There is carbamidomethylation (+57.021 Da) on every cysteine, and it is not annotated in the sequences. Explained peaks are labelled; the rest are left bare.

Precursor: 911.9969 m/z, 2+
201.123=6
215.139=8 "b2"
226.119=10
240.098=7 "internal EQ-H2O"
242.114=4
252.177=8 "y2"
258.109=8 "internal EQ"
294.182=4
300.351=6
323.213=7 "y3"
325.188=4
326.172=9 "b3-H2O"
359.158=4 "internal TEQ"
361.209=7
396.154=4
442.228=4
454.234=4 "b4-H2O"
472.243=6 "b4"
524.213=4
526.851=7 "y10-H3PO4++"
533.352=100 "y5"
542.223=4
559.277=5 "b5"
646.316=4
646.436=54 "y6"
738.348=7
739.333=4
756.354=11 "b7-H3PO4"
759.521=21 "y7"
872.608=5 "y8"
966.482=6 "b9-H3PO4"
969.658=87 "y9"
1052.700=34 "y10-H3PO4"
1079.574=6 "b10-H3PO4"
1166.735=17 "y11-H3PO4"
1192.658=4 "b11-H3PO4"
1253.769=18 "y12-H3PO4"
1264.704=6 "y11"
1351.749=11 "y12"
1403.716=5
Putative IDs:
1. LTEQSNT(+79.97)PLLLPLAAR(+6.02)	0.99
Mods: phosphorylation on T7 and a heavy SILAC label on R16 | Molecular formula: C71[13C]6H134N21O27P | Calculated mass: 1821.9697 Da | Share of listed intensity explained: 86% | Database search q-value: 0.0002 | Species: Homo sapiens | Neutral mass: 1821.979 Da | Stretches of unproven order: L1-T2, E3-Q4, N6-T7, P12-L13, A15-R16

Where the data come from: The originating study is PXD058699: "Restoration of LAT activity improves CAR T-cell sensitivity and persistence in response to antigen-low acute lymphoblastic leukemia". Sample from Homo sapiens. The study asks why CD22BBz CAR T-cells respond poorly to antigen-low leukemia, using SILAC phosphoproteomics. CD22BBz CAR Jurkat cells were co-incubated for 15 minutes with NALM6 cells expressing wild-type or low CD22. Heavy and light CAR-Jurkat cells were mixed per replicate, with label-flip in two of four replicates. Sample details: strain: Jurkat (CD22BBz CAR clone) co-incubated with NALM6; material: cells; time: 15 min co-incubation; extract: phosphopeptides (TiO2 and Fe-NTA enrichment); fraction: high pH fraction 11. Protein cleavage by trypsin. Data were collected with HCD fragmentation on Q Exactive HF-X.